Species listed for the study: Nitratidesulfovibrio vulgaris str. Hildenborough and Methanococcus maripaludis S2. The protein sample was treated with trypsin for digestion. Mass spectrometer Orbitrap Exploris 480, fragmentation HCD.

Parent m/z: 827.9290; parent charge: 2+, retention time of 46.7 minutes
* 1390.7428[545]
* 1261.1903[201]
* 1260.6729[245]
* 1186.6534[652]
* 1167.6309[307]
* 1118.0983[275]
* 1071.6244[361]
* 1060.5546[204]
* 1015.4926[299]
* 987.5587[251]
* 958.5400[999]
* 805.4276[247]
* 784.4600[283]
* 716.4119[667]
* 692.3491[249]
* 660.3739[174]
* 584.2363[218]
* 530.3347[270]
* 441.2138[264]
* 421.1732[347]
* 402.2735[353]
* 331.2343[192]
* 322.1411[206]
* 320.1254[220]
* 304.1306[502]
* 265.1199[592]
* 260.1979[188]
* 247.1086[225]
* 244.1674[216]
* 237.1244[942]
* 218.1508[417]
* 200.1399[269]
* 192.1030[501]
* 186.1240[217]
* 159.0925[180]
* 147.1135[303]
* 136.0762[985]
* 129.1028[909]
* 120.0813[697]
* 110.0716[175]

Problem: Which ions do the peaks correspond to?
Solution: 147.1135 is y1; 218.1508 is y2; 331.2343 is y3; 402.2735 is y4; 530.3347 is y5; 716.4119 is y6; 958.5400 is y8; 1071.6244 is y9; 1186.6534 is y10; 1390.7428 is y12; 265.1199 is b2; 322.1411 is b3; 584.2363 is b5; 129.1028 is y1-H2O; 200.1399 is y2-H2O; 247.1086 is b2-H2O; 304.1306 is b3-H2O; 237.1244 is a2; 320.1254 is internal-GFD; 421.1732 is internal-TGFD; 120.0813 is Imm-F; 136.0762 is Imm-Y; 159.0925 is Imm-W

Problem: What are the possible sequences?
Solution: YTGFDIELWQAIAK
Probability: 99%

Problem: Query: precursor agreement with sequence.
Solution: Error in ppm: +1.9 (calculated m/z 827.9274).

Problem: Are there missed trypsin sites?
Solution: No missed cleavages.